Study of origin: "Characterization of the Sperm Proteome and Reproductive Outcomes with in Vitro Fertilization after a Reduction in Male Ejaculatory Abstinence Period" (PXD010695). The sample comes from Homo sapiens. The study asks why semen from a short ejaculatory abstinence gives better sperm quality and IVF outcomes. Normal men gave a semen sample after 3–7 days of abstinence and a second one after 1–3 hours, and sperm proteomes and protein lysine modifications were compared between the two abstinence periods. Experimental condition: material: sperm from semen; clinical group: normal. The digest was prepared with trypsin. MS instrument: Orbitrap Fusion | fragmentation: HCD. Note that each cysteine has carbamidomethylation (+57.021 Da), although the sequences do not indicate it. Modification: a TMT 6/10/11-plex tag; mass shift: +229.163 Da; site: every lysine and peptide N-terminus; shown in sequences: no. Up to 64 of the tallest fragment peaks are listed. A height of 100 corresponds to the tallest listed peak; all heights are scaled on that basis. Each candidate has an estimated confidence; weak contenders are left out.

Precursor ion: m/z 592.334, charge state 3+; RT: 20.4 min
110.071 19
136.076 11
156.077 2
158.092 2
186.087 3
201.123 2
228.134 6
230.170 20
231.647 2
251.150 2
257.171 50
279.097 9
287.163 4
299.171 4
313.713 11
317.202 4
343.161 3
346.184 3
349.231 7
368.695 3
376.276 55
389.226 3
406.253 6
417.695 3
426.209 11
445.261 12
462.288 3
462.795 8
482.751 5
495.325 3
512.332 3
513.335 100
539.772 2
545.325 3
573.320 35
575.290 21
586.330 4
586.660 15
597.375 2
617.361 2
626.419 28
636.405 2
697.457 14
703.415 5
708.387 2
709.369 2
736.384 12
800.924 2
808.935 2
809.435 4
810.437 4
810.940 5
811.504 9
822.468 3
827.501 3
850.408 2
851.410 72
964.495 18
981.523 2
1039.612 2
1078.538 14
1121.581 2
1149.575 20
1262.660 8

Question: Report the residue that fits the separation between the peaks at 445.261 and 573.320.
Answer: Between the peaks lies a gap of 128.059, matching glutamine (Q), for which the residue mass is 128.059.

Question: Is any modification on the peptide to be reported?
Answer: None to report.

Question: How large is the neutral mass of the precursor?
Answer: A neutral mass of 1773.980 Da follows from (m/z − 1.00728) × 3.

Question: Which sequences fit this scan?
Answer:
1) SQQYDLNALHK (prob. 99%)

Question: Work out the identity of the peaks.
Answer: 513.335 [y2], 851.410 [b5], 376.276 [y1], 257.171 [y2++], 573.320 [b3], 626.419 [y3], 1149.575 [b8], 230.170 [intact tag], 110.071 [H immonium], 964.495 [b6], 586.660 [parent-NH3+++], 697.457 [y4], 1078.538 [b7], 736.384 [b4], 445.261 [b2], 136.076 [Y immonium], 313.713 [y3++], 279.097 [int(YD)], 811.504 [y5], 462.795 [y6++], 1262.660 [b9], 349.231 [y4++], 228.134 [int(LN)], 406.253 [y5++], 299.171 [int(LNA)], 586.330 [parent-H2O+++], 317.202 [b1], 545.325 [a3], 343.161 [int(DLN)], 495.325 [y2-H2O], 186.087 [int(NA)], 1039.612 [y7], 708.387 [a4], 1121.581 [a8], 158.092 [int(NA-CO)], 251.150 [int(LH)]

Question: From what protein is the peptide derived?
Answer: Semenogelin-2 (SEMG2, Q02383), residues 82 to 92 (shared; other genes: 1).